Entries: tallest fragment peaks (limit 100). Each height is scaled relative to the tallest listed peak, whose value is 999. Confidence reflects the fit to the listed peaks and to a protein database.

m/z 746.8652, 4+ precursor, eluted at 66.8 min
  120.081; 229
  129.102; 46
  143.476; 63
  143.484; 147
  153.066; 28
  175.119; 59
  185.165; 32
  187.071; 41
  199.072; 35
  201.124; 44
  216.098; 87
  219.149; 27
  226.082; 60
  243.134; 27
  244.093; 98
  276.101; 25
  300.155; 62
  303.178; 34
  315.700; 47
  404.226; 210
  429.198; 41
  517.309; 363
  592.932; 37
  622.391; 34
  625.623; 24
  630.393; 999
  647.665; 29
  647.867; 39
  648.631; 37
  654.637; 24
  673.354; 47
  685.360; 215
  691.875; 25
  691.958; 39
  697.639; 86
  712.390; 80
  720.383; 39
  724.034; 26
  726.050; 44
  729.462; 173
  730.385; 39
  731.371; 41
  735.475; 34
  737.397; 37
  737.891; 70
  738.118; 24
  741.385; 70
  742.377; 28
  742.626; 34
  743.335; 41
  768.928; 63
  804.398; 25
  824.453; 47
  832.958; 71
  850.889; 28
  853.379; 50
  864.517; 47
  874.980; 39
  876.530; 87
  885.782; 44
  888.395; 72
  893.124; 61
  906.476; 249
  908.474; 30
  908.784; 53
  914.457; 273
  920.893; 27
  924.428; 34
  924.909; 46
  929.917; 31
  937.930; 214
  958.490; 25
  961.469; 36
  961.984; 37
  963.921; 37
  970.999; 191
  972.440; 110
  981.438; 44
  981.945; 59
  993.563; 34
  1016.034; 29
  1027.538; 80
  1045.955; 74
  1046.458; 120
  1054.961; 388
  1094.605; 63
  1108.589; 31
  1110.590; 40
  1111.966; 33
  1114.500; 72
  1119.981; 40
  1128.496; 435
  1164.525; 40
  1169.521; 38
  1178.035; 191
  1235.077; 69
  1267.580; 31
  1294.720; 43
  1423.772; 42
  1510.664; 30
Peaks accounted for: 630.393 y5 | 1128.496 b20++ | 1054.961 b19++ | 517.309 y4 | 914.457 y24+++ | 120.081 F immonium | 937.930 b17++ | 404.226 y3 | 1178.035 b21++ | 729.462 y6 | 1046.458 b19-NH3++ | 972.440 b18-H2O++ | 244.093 b2 | 876.530 y7 | 216.098 a2 | 1045.955 b19-H2O++ | 888.395 b16++ | 737.891 y12++ | 226.082 b2-H2O | 175.119 y1 | 981.945 b18++ iso1 | 315.700 y5++ | 981.438 b18++ | 187.071 GE internal | 1119.981 b20-NH3++ | 1110.590 y9 | 1169.521 b21-NH3++ | 303.178 y2 | 1108.589 y19++ | 1510.664 b14 | 243.134 EL internal | 654.637 b18+++ | 625.623 b17+++
Potential peptides:
1. NESGEDHSVDVELVH(cam)AVSM(ox)FVILTQR (0.70)
2. another sequence or form (0.30)
Neutral mass: 2983.432 Da

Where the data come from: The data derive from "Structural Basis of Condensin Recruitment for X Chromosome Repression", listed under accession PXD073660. Sample organism: Caenorhabditis elegans. Conditions of this sample: treatment: BS3 cross-linking; dose: 0.5 mM BS3; extract: in-gel trypsin digest of cross-linked bands. Peptides were produced with trypsin as the protease. Data acquired on Orbitrap Ascend.